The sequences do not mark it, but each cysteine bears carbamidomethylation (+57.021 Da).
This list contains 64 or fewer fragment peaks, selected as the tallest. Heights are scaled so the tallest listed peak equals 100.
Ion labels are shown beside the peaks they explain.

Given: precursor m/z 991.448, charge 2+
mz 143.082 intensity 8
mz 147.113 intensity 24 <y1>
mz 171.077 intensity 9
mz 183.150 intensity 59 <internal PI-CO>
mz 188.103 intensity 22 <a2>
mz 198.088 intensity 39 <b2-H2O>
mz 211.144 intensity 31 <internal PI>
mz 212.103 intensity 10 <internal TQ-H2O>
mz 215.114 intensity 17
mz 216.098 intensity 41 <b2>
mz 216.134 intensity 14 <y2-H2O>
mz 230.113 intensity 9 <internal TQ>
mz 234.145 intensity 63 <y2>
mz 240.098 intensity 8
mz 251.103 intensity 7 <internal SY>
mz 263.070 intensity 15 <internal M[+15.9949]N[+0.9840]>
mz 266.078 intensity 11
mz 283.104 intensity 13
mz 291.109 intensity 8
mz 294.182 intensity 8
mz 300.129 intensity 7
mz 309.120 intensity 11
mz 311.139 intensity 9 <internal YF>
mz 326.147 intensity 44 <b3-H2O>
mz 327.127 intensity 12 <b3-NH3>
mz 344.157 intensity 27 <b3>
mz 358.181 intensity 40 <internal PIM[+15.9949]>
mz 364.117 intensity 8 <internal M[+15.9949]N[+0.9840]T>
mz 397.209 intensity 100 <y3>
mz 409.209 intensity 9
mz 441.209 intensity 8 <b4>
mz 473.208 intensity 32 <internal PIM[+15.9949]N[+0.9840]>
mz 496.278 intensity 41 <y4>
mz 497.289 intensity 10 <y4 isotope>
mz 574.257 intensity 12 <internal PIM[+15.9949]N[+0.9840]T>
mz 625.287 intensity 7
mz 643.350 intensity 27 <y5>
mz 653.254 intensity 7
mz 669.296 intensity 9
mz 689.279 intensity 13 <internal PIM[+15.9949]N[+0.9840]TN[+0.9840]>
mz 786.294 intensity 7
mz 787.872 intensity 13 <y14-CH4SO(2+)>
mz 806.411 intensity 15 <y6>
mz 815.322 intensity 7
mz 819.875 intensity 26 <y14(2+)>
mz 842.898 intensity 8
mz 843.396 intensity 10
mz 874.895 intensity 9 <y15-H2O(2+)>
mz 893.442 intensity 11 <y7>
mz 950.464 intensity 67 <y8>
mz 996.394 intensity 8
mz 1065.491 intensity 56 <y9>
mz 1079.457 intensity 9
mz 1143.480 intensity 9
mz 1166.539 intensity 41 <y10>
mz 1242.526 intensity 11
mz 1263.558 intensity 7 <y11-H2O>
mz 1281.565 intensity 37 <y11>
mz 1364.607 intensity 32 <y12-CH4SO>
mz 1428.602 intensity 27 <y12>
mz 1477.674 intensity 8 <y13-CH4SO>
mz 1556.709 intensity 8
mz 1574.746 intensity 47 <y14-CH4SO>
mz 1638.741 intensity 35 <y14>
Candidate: NTQPIM[+15.9949]N[+0.9840]TN[+0.9840]GSYFVYSK (high, 99%)
Measured neutral mass: 1980.881 Da

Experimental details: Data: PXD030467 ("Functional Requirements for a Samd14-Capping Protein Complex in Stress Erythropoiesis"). Conditions of this sample: organism: Mus musculus; material: G1E-ΔEnh cells, anti-HA pulldown. The instrument used was Q Exactive.